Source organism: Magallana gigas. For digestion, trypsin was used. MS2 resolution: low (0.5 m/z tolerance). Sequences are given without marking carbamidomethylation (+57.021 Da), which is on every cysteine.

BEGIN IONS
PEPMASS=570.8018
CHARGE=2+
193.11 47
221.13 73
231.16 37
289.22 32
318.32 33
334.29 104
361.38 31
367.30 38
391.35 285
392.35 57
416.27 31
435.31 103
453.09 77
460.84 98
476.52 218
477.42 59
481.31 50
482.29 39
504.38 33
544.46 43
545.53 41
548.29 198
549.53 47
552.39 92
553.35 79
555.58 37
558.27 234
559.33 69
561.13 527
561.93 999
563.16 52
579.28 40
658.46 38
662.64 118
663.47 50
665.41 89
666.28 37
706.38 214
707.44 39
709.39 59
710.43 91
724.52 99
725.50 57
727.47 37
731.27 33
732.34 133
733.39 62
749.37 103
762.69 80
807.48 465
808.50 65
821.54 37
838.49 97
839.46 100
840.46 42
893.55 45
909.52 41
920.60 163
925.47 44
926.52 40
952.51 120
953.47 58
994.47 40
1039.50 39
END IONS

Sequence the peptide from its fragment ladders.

A precursor at m/z 570.8018 with charge 2+ means a neutral mass of 1139.589 Da.

We read the y series from the C-terminus, starting from water plus a proton (19.018):
y 361.38: +342.36 = perhaps R + W (order unknown)
y 476.52: +115.14 = D
y 706.38: +229.86 = perhaps D + D, or E + T, or M + V (order unknown)
y 807.48: +101.10 = T
y 920.60: +113.12 = L/I
End of the y ladder to MH+: 220.00 = perhaps G + Y (order unknown)

b series (read from the N-terminus; start 1.007, a proton):
b2 221.13: +220.12 = perhaps G + Y (order unknown)
b3 334.29: +113.16 = L/I
b4 435.31: +101.02 = T
b6 665.41: +230.10 = perhaps D + D, or E + T, or M + V (order unknown)
b8 893.55: +228.14 = perhaps D + L/I, or E + V, or M + P, or N + N (order unknown)
b9 994.47: +100.92 = T
From the final b ion to the full peptide (MH+, water subtracted): 128.12 = K/Q

Joining the ladders at b 893.55 and y 361.38: 113.33 = L/I

Result: [220.12]LT[230.10]DLT(K/Q), incomplete where a mass is shown. L = Leu or Ile.

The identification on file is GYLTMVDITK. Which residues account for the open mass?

220.12: GY, 220.085 by calculation
230.10: MV, 230.109 by calculation
The whole peptide comes to 1139.590 Da, against 1139.589 measured.

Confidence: 99%
Peaks accounted for:
193.11 → a2
221.13 → b2
231.16 → y2-NH3
334.29 → b3
361.38 → y3
435.31 → b4
460.84 → y8(2+)
476.52 → y4
477.42 → y4 M+1
548.29 → b5-H2O
561.93 → p-H2O(2+)
665.41 → b6
666.28 → b6 M+1
706.38 → y6
707.44 → y6 M+1
807.48 → y7
808.50 → y7 M+1
893.55 → b8
920.60 → y8
994.47 → b9